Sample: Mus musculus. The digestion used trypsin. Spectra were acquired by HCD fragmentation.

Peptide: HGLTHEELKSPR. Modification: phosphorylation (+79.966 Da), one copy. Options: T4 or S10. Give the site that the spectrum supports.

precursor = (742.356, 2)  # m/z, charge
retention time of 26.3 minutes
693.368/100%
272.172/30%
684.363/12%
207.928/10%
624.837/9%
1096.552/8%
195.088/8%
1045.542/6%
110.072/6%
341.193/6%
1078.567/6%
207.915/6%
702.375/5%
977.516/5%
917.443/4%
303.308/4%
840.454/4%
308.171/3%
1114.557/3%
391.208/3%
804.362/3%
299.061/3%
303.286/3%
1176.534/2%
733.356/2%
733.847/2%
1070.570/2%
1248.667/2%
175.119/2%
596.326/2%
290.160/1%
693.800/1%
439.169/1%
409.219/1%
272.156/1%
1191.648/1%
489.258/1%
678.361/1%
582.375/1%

The site of modification is S10; the peptide is HGLTHEELKS[+79.9663]PR. Ion evidence (b7 at 804.362, b8 at 917.443 and b9 at 1045.542) fits S10, not T4.

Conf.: high
Matched peaks:
- 175.12: y1
- 272.17: y2
- 439.17: y3
- 1176.53: y9
- 195.09: b2
- 308.17: b3
- 409.22: b4
- 804.36: b7
- 917.44: b8
- 1045.54: b9
- 341.19: y3-H3PO4
- 582.38: y5-H3PO4
- 840.45: y7-H3PO4
- 977.52: y8-H3PO4
- 489.26: y8-H3PO4++
- 1078.57: y9-H3PO4
- 1191.65: y10-H3PO4
- 596.33: y10-H3PO4++
- 1248.67: y11-H3PO4
- 624.84: y11-H3PO4++
- 290.16: b3-H2O
- 391.21: b4-H2O
- 1114.56: b10-H3PO4
- 693.37: parent-H3PO4++
- 733.36: parent-H2O++
- 733.85: parent-NH3++
- 110.07: Imm-H